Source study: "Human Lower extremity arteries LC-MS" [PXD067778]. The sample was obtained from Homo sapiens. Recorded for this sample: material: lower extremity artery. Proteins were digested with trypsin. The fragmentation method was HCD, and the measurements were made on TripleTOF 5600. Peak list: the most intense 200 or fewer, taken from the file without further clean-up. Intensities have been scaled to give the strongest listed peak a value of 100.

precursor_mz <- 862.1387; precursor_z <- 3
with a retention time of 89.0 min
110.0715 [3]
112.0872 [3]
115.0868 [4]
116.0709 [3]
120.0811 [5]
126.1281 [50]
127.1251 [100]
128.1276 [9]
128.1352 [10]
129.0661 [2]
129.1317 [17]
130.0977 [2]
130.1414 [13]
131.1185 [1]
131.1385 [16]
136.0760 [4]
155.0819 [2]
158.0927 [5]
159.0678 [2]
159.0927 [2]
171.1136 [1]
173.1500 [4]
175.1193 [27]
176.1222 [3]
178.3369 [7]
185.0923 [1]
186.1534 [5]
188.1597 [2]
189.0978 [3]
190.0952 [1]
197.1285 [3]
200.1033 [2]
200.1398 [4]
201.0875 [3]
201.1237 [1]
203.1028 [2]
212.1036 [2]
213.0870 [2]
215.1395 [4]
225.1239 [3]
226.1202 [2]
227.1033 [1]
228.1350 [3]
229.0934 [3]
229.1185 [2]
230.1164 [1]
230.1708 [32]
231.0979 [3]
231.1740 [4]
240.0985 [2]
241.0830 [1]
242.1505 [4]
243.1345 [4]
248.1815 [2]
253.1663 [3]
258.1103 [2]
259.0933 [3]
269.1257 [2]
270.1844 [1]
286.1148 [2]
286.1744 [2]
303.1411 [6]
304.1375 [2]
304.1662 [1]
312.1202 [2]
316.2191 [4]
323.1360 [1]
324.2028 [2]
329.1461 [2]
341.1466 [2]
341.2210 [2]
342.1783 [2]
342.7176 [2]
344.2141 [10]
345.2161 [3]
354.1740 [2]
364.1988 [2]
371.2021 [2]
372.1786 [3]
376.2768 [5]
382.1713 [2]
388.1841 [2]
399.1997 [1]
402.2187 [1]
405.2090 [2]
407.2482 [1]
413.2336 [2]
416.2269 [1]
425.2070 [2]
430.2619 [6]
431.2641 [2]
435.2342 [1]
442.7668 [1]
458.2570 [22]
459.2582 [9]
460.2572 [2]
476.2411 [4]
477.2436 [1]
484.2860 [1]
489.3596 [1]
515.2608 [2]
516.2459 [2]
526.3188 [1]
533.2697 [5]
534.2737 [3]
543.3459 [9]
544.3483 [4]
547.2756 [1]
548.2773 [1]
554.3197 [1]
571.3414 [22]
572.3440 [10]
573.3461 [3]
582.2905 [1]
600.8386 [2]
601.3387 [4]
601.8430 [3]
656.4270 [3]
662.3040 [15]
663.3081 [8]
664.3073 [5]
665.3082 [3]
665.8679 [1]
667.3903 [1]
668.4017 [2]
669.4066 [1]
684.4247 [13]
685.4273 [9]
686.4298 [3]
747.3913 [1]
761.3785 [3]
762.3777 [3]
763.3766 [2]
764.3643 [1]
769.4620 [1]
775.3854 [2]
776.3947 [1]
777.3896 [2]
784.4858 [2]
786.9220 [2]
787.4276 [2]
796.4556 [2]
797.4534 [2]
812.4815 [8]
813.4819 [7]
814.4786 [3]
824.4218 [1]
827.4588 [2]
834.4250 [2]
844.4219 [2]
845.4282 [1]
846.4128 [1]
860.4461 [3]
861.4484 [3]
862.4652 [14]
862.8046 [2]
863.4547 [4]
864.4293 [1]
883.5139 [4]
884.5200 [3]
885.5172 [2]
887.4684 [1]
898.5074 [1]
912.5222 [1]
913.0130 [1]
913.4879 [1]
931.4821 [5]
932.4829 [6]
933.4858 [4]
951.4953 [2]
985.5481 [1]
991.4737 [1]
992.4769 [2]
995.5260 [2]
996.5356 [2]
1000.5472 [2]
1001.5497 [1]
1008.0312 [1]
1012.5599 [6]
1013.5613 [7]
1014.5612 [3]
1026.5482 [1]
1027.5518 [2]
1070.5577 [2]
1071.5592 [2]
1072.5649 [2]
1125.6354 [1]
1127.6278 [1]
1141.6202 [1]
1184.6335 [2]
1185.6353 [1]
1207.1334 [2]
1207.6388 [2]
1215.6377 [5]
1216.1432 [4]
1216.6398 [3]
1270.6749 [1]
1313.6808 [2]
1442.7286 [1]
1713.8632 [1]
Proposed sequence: [+229.1629]-NNLLQAELEELRAVVEQTER at M+1 - good, 90%
Molecular formula: C107[13C]4H188N31[15N]O38 | Monoisotopic mass: 2582.3867 Da
Peak labels: 112.09 R-NH3 immonium; 126.13 reporter ion; 127.13 reporter ion; 128.13 reporter ion; 128.14 reporter ion; 129.13 reporter ion; 130.14 reporter ion; 131.14 reporter ion; 158.09 y1-NH3; 171.11 int. AV; 175.12 y1; 176.12 y1 isotope; 200.10 int. QA; 200.14 int. NL-CO; 201.09 int. AE; 201.12 int. VE-CO; 203.10 int. TE-CO; 213.09 int. TE-H2O; 215.14 int. EL-CO; 225.12 int. EL-H2O; 228.14 int. NL; 229.12 int. VE; 230.17 intact tag; 231.10 int. TE; 231.17 intact tag isotope; 240.10 int. EQ-H2O; 241.08 int. EE-H2O; 242.15 int. LQ; 243.13 int. EL; 258.11 int. EQ; 259.09 int. EE; 304.17 y2; 316.22 a1; 329.15 int. QAE; 341.22 int. NLL; 344.21 b1; 345.22 b1 isotope; 372.18 int. ELE; 388.18 y3-NH3; 405.21 y3; 430.26 a2; 431.26 a2 isotope; 458.26 b2; 459.26 b2 isotope; 460.26 b2 2nd isotope; 515.26 y4-H2O; 516.25 y4-NH3; 533.27 y4; 534.27 y4 isotope; 543.35 a3; 544.35 a3 isotope; 554.32 b3-NH3; 571.34 b3; 572.34 b3 isotope; 573.35 b3 2nd isotope; 600.84 y10^2+; 601.34 y10^2+ isotope; 601.84 y10^2+ 2nd isotope; 656.43 a4; 662.30 y5; 663.31 y5 isotope; 664.31 y5 2nd isotope; 665.31 y5 3rd isotope; 667.39 b4-NH3; 684.42 b4; 685.43 b4 isotope; 686.43 b4 2nd isotope; 761.38 y6; 762.38 y6 isotope; 763.38 y6 2nd isotope; 784.49 a5; 812.48 b5; 813.48 b5 isotope; 814.48 b5 2nd isotope; 860.45 y7; 861.45 y7 isotope; 883.51 b6; 884.52 b6 isotope; 885.52 b6 2nd isotope; 931.48 y8; 932.48 y8 isotope; 933.49 y8 2nd isotope; 995.53 b7-NH3; 996.54 b7-NH3 isotope; 1012.56 b7; 1013.56 b7 isotope; 1014.56 b7 2nd isotope; 1070.56 y9-NH3; 1071.56 y9-NH3 isotope; 1072.56 y9-NH3 2nd isotope; 1125.64 b8